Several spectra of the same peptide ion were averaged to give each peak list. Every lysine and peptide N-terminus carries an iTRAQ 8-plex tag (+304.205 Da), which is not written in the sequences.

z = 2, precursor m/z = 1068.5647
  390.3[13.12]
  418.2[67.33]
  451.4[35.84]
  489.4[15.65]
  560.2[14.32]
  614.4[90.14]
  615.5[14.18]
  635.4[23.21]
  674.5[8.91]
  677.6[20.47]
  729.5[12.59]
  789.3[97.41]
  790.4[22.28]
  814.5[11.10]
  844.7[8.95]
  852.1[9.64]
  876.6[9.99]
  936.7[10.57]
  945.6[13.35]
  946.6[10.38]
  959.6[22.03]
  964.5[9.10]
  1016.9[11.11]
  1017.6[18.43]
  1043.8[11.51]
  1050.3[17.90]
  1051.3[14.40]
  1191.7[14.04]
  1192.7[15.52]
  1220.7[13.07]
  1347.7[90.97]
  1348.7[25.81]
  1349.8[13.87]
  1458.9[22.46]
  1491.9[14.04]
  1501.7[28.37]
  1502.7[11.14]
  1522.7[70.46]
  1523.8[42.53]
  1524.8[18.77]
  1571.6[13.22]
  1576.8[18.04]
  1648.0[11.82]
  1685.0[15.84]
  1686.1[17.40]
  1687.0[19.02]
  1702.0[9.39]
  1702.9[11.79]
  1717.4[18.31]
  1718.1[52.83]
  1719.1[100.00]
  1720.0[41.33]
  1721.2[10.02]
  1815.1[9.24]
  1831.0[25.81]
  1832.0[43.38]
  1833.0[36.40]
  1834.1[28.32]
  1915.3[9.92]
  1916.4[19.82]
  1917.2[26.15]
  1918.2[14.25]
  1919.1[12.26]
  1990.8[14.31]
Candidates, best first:
#1 LAANDGIDWFDYK (prob. 99%)
Calculated mass: 2135.1149 Da; Bond coverage: 10 of 12; Source protein: Ferredoxin--NADP reductase, leaf isozyme 2, chloroplastic (LFNR2, Q8W493); Protein positions: 343-355; Species: Arabidopsis thaliana
Peak assignments: [(390.3, "a1"), (418.2, "b1"), (451.4, "y1"), (489.4, "b2"), (560.2, "b3"), (614.4, "y2"), (615.5, "y2 iso1"), (674.5, "b4"), (729.5, "y3"), (789.3, "b5"), (790.4, "b5 iso1"), (876.6, "y4"), (959.6, "b7"), (1347.7, "y8"), (1348.7, "y8 iso1"), (1522.7, "b11"), (1523.8, "b11 iso1"), (1576.8, "y10"), (1648.0, "y11"), (1719.1, "y12"), (1720.0, "y12 iso1")]

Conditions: This sample is of Arabidopsis thaliana origin. Fragmentation by CID. Low-resolution MS/MS; allow 0.5 m/z on fragment masses.